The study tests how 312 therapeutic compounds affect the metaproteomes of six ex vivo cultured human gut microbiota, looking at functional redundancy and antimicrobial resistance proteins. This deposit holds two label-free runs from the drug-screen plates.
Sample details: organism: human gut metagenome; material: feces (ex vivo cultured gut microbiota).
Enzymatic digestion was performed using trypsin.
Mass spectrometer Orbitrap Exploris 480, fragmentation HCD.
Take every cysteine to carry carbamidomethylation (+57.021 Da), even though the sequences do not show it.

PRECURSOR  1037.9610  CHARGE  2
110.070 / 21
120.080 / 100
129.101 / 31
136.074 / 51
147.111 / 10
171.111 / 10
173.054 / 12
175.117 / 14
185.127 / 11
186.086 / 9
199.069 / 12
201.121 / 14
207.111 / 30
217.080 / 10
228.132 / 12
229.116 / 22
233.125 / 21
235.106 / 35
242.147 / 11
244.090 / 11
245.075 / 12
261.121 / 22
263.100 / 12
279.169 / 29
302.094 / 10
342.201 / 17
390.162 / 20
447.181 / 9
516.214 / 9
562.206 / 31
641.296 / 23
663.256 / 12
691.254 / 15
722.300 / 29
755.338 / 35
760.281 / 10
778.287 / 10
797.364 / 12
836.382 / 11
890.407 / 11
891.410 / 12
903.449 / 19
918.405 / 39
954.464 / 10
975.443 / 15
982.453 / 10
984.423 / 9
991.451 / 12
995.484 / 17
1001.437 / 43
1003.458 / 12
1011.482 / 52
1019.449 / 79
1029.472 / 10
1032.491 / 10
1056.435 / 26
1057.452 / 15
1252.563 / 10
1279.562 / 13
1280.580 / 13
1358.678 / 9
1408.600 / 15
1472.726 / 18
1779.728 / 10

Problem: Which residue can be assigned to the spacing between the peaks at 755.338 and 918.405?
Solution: Gap: 163.067 | Match: tyrosine (Y) | Residue mass: 163.063

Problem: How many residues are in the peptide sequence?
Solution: Residues: 17.

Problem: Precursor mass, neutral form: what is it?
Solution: Neutral mass = 2 × (m/z − 1.00728) = 2073.907 Da.

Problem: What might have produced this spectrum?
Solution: DFIQHNYTPYEGDESFL (0.99)

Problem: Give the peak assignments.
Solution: [(279.17, "y2 +FL"), (1056.44, "y9"), (263.10, "b2 +DF"), (641.30, "b5 +IQH"), (755.34, "b6 +N"), (918.41, "b7 +Y"), (1019.45, "b8 +T"), (1279.56, "b10 +PY"), (1408.60, "b11 +E"), (1001.44, "b8-H2O"), (235.11, "a2"), (890.41, "a7"), (991.45, "a8"), (173.05, "internal GD"), (199.07, "internal ES-H2O"), (217.08, "internal ES"), (233.13, "internal PY-CO"), (242.15, "internal IQ"), (245.08, "internal DE"), (261.12, "internal PY"), (302.09, "internal EGD"), (390.16, "internal PYE"), (447.18, "internal PYEG"), (516.21, "internal HNYT"), (562.21, "internal PYEGD"), (691.25, "internal PYEGDE"), (110.07, "immonium H"), (120.08, "immonium F"), (136.07, "immonium Y"), (891.41, "a7 iso1")]

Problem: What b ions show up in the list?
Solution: b2, b5, b6, b7, b8, b10 and b11.